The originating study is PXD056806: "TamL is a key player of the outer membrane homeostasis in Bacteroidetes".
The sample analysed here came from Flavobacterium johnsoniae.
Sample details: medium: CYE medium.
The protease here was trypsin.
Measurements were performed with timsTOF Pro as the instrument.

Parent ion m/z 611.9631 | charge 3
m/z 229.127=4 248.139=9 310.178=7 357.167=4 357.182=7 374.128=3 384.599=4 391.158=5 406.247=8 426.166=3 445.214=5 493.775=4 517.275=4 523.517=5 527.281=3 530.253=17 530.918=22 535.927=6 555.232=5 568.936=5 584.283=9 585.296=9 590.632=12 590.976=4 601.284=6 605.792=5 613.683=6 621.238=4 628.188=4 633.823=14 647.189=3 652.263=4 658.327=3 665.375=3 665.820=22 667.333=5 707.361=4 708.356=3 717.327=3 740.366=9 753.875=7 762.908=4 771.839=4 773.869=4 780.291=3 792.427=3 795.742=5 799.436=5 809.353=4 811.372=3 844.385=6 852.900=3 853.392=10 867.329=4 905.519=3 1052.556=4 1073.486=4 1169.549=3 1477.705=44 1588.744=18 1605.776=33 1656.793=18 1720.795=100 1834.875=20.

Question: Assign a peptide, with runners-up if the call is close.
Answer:
1) IDQFYDM[Oxidation]IEKEMKK, almost certain, 99%

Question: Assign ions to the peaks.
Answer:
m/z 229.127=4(?) 248.139=9(?) 310.178=7(?) 357.167=4(?) 357.182=7(b3) 374.128=3(?) 384.599=4(?) 391.158=5(internal DQF) 406.247=8(y3) 426.166=3(internal FYD) 445.214=5(?) 493.775=4(?) 517.275=4(y4-H2O) 523.517=5(?) 527.281=3(?) 530.253=17(?) 530.918=22(?) 535.927=6(y12 3+) 555.232=5(?) 568.936=5(?) 584.283=9(y9 2+) 585.296=9(?) 590.632=12(p-CH4SO 3+) 590.976=4(?) 601.284=6(?) 605.792=5(?) 613.683=6(?) 621.238=4(?) 628.188=4(?) 633.823=14(y10-CH4SO 2+) 647.189=3(?) 652.263=4(?) 658.327=3(?) 665.375=3(?) 665.820=22(y10 2+) 667.333=5(?) 707.361=4(?) 708.356=3(?) 717.327=3(?) 740.366=9(?) 753.875=7(?) 762.908=4(?) 771.839=4(b12-NH3 2+) 773.869=4(?) 780.291=3(?) 792.427=3(y6) 795.742=5(?) 799.436=5(?) 809.353=4(?) 811.372=3(?) 844.385=6(b13 2+) 852.900=3(?) 853.392=10(?) 867.329=4(?) 905.519=3(y7) 1052.556=4(y8) 1073.486=4(?) 1169.549=3(?) 1477.705=44(y11) 1588.744=18(y12-NH3) 1605.776=33(y12) 1656.793=18(y13-CH4SO) 1720.795=100(y13) 1834.875=20(?).